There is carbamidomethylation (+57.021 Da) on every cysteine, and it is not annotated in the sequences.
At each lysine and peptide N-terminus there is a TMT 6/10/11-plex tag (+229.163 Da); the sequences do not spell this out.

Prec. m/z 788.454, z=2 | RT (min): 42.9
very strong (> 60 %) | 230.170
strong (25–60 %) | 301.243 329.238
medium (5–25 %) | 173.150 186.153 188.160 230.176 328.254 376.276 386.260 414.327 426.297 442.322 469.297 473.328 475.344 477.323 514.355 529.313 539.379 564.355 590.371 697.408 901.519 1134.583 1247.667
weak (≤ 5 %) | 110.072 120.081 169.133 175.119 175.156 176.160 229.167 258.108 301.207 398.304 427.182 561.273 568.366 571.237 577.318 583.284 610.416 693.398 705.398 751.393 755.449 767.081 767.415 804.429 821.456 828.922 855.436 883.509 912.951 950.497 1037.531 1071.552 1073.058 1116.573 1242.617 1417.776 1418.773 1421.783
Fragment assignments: {"376.276": "y1", "477.323": "y2", "564.355": "y3", "693.398": "y4", "821.456": "y5", "950.497": "y6", "1037.531": "y7", "1134.583": "y8", "1247.667": "y9", "329.238": "b1", "442.322": "b2", "539.379": "b3", "755.449": "b5", "883.509": "b6", "804.429": "y5-NH3", "1116.573": "y8-H2O", "301.243": "a1", "414.327": "a2", "258.108": "int(EQ)", "571.237": "int(PSEQE)", "230.170": "cleaved tag"}
Ranked matches:
1. VLPSEQESTK	firm
Elemental formula: C63[13C]8H120N14[15N]2O23; Intensity explained: 62%; Cleavages seen: 9 of 9; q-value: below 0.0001; Organism: Homo sapiens; Order not fixed by the main ion series: none

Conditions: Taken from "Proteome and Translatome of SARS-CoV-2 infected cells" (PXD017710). The sample was sourced from Homo sapiens. Digestion enzyme: trypsin. Precursors were fragmented using HCD; instrument: Q Exactive HF.